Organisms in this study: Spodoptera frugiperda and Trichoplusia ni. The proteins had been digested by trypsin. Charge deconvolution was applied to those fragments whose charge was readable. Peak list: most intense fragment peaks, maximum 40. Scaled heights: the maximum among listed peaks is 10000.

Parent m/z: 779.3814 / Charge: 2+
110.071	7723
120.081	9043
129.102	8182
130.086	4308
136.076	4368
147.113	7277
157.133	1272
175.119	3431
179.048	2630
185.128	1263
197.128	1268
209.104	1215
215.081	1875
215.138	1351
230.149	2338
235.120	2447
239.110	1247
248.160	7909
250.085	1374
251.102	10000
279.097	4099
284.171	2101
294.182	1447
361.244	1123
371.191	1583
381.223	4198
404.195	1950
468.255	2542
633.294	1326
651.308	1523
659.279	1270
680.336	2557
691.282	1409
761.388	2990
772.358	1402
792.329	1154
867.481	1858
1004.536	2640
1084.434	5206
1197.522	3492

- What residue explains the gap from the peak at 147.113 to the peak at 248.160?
  gap=101.047; residue=threonine (T); residue mass=101.048

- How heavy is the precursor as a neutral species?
  1556.748 Da. Working: subtract the proton mass 1.00728 from the m/z, then multiply by 2.

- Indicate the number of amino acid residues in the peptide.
  13 residues long.

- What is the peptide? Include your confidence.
  DYFGAHTYELITK (prob. 0.99)

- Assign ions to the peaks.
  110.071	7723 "immonium H"
120.081	9043 "immonium F"
129.102	8182 "y1-H2O"
130.086	4308 "y1-NH3"
136.076	4368 "immonium Y"
147.113	7277 "y1"
157.133	1272 "n/a"
175.119	3431 "n/a"
179.048	2630 "n/a"
185.128	1263 "n/a"
197.128	1268 "int(IT-H2O)"
209.104	1215 "int(AH)"
215.081	1875 "n/a"
215.138	1351 "int(IT)"
230.149	2338 "y2-H2O"
235.120	2447 "n/a"
239.110	1247 "n/a"
248.160	7909 "y2"
250.085	1374 "n/a"
251.102	10000 "a2"
279.097	4099 "b2"
284.171	2101 "n/a"
294.182	1447 "n/a"
361.244	1123 "y3"
371.191	1583 "n/a"
381.223	4198 "n/a"
404.195	1950 "n/a"
468.255	2542 "n/a"
633.294	1326 "n/a"
651.308	1523 "n/a"
659.279	1270 "n/a"
680.336	2557 "n/a"
691.282	1409 "b6"
761.388	2990 "n/a"
772.358	1402 "n/a"
792.329	1154 "b7"
867.481	1858 "y7"
1004.536	2640 "y8"
1084.434	5206 "b9"
1197.522	3492 "b10"

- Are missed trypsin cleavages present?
  None.

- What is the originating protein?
  6-phosphogluconate dehydrogenase, decarboxylating (LOC118264560, A0A9R0CXX4, Spodoptera frugiperda), residues 448 to 460; number of other genes with the same peptide: 1.

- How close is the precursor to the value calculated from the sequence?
  Calculated m/z: 779.3828; error: -1.8 ppm.

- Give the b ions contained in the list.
  b2, b6, b7, b9 and b10.